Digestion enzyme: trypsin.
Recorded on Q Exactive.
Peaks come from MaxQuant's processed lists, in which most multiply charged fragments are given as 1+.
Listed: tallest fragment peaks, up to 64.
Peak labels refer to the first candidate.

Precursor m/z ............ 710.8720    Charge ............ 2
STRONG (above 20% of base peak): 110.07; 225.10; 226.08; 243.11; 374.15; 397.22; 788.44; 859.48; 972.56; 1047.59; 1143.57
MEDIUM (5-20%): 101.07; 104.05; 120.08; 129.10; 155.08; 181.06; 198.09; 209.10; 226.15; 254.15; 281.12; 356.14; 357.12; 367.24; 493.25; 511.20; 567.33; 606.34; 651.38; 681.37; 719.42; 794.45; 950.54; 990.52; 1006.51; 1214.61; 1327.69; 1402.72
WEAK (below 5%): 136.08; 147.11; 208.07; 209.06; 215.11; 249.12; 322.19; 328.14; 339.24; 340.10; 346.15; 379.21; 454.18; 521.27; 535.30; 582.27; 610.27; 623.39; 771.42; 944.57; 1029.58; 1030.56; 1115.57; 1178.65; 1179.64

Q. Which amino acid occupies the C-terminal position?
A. The residue is glycine (G).

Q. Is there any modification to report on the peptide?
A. No modification to report.

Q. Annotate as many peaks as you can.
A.
397.22  y4
567.33  y6
681.37  y7
794.45  y8
950.54  y10
1047.59  y11
243.11  b2
374.15  b3
379.21  y4-H2O
1030.56  y11-NH3
225.10  b2-H2O
226.08  b2-NH3
356.14  b3-H2O
357.12  b3-NH3
454.18  b4-NH3
511.20  b5-NH3
610.27  b6-NH3
1006.51  b10-H2O
1143.57  b11-H2O
1214.61  b12-H2O
1327.69  b13-H2O
101.07  a1
215.11  a2
346.15  a3
155.08  internal PG
209.10  internal HA
254.15  internal PGV
322.19  internal IHA
367.24  internal PGVI
104.05  immonium M
110.07  immonium H

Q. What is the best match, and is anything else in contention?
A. QNMPGVINGIHALG - 0.99